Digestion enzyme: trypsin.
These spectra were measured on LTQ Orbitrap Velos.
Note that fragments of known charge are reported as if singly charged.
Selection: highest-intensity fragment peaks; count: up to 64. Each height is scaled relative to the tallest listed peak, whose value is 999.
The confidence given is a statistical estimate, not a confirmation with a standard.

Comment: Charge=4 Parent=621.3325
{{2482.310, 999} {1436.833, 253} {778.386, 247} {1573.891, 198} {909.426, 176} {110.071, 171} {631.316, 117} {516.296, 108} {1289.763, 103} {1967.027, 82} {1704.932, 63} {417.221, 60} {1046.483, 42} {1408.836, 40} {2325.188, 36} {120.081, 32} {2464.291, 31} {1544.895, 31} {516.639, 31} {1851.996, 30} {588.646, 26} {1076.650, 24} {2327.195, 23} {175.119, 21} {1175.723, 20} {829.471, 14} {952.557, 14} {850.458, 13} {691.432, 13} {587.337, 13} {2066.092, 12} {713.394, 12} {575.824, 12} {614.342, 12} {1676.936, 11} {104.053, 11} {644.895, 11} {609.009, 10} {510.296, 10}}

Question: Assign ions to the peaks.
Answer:
175.119  y1+ +R
417.221  y4+ +GGQ
631.316  y6+ +DV
778.386  y7+ +F
909.426  y8+ +M
1046.483  y9+ +H
588.646  y13+++
1076.650  b5+
1175.723  b6+ +V
1289.763  b7+ +N
1436.833  b8+ +F
1573.891  b9+ +H
1704.932  b10+ +M
1851.996  b11+ +F
1967.027  b12+ +D
2066.092  b13+ +V
587.337  b3-NH3+
1408.836  a8+
1676.936  a10+
2482.310  prec+
104.053  M immonium
110.071  H immonium
120.081  F immonium

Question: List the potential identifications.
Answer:
1. (tmt)-FQVDK(tmt)VNFHMFDVGGQR, 0.99

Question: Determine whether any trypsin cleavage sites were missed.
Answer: 1 missed: after K5.

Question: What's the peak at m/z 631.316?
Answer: For m/z 631.316, the assignment is y6+: the last 6 residues (DVGGQR), charge 1+.